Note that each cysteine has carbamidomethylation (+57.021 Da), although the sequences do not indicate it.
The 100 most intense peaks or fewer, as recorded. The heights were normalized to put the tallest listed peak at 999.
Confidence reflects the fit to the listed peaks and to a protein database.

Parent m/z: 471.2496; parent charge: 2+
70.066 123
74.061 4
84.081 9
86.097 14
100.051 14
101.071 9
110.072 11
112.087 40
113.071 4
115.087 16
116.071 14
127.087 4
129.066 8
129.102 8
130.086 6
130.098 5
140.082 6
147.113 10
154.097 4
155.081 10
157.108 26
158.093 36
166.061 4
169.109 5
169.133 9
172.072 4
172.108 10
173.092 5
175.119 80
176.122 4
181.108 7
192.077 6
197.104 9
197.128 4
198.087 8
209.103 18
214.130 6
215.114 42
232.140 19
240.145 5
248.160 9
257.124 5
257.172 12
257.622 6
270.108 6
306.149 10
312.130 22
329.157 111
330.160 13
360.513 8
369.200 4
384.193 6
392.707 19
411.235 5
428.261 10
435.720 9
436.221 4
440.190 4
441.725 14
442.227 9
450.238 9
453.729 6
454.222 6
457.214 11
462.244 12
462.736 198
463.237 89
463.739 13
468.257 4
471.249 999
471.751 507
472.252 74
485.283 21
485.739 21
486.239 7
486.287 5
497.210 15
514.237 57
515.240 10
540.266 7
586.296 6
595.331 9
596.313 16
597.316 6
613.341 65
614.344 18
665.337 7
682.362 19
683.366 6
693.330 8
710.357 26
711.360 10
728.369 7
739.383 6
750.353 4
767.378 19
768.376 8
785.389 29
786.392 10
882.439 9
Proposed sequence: RGDQGPVGR
Match probability: 0.99
Modifications: none
Backbone bonds with an ion: 8 of 8
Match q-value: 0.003
From protein: Collagen alpha-2(I) chain (COL1A2, P08123)
Taxon: Homo sapiens
Assignments:
mz,ion
471.249,prec 2+
471.751,prec 2+ isotope
462.736,prec-NH3 2+
70.066,immonium P
329.157,b3
463.237,prec-NH3 2+ isotope
175.119,y1
472.252,prec 2+ 2nd isotope
613.341,y6
514.237,b5
215.114,y2-NH3
112.087,immonium R-NH3
158.093,y1-NH3
785.389,y8
710.357,b7
157.108,y1-H2O
312.130,b3-NH3
485.283,y5
767.378,b8
232.140,y2
682.362,a7
614.344,y6 isotope
596.313,y6-NH3
497.210,b5-NH3
330.160,b3 isotope
463.739,prec-NH3 2+ 2nd isotope
462.244,prec-H2O 2+
457.214,b4
306.149,b6 2+
428.261,y4
711.360,b7 isotope
515.240,b5 isotope
786.392,y8 isotope
155.081,internal GP
197.104,b2-NH3
169.133,internal PV-CO
101.071,immonium Q
693.330,b7-NH3
768.376,b8 isotope
486.239,a5
728.369,y7
214.130,b2
683.366,a7 isotope
257.622,b5 2+
384.193,b8 2+
597.316,y6-NH3 isotope
739.383,a8
411.235,y4-NH3
486.287,y5 isotope
197.128,internal PV
440.190,b4-NH3
127.087,internal GP-CO
468.257,y5-NH3
750.353,b8-NH3
176.122,y1 isotope

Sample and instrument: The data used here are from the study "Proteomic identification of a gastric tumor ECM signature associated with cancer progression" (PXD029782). Taxon: Homo sapiens. The protease here was trypsin. Fragmentation by HCD; spectra measured on Q Exactive.